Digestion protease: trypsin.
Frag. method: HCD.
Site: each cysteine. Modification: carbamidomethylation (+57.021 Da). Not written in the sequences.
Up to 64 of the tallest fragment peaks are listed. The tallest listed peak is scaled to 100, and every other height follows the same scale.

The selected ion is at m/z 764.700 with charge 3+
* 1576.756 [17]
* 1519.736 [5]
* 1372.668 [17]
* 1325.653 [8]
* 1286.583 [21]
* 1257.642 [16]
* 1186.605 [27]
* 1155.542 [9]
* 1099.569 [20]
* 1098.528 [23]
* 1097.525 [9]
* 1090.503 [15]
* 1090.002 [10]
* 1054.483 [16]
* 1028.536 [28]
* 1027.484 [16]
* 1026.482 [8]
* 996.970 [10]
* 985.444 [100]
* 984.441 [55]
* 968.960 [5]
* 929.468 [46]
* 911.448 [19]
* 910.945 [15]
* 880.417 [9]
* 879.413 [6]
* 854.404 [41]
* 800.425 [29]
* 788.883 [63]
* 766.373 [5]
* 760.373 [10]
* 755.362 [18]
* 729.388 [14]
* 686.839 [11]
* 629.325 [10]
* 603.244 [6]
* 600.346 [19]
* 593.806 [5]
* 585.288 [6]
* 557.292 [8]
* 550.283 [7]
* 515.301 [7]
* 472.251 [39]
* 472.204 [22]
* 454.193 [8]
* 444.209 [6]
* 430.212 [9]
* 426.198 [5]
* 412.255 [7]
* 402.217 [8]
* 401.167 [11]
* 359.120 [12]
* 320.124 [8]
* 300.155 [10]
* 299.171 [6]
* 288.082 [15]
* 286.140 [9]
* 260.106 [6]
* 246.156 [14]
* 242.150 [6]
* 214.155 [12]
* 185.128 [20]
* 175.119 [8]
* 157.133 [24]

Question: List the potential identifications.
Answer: IADGDLMGFDASAVEAEKPEAR (confidence 0.99)

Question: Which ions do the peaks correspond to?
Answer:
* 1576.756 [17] y15
* 1519.736 [5] y14
* 1372.668 [17] y13
* 1325.653 [8] n/a
* 1286.583 [21] n/a
* 1257.642 [16] y12
* 1186.605 [27] y11
* 1155.542 [9] n/a
* 1099.569 [20] y10
* 1098.528 [23] n/a
* 1097.525 [9] n/a
* 1090.503 [15] y21++ M+1
* 1090.002 [10] y21++
* 1054.483 [16] y20++
* 1028.536 [28] y9
* 1027.484 [16] n/a
* 1026.482 [8] n/a
* 996.970 [10] y19++
* 985.444 [100] n/a
* 984.441 [55] n/a
* 968.960 [5] n/a
* 929.468 [46] y8
* 911.448 [19] y17++ M+1
* 910.945 [15] y17++
* 880.417 [9] n/a
* 879.413 [6] n/a
* 854.404 [41] y16++
* 800.425 [29] y7
* 788.883 [63] y15++
* 766.373 [5] n/a
* 760.373 [10] y14++
* 755.362 [18] n/a
* 729.388 [14] y6
* 686.839 [11] y13++
* 629.325 [10] y12++
* 603.244 [6] n/a
* 600.346 [19] y5
* 593.806 [5] y11++
* 585.288 [6] b6
* 557.292 [8] a6
* 550.283 [7] n/a
* 515.301 [7] n/a
* 472.251 [39] y4
* 472.204 [22] b5
* 454.193 [8] b5-H2O
* 444.209 [6] a5
* 430.212 [9] n/a
* 426.198 [5] n/a
* 412.255 [7] n/a
* 402.217 [8] n/a
* 401.167 [11] internal DGDL
* 359.120 [12] internal ADGD
* 320.124 [8] internal GFD
* 300.155 [10] b3
* 299.171 [6] n/a
* 288.082 [15] internal DGD
* 286.140 [9] internal GDL
* 260.106 [6] n/a
* 246.156 [14] y2
* 242.150 [6] n/a
* 214.155 [12] n/a
* 185.128 [20] b2
* 175.119 [8] y1
* 157.133 [24] a2
Probably mixed in: MAGGLLPSEGEFYR [z=2] - b3 260.106, b5 430.212, y8 984.441, y9 1097.525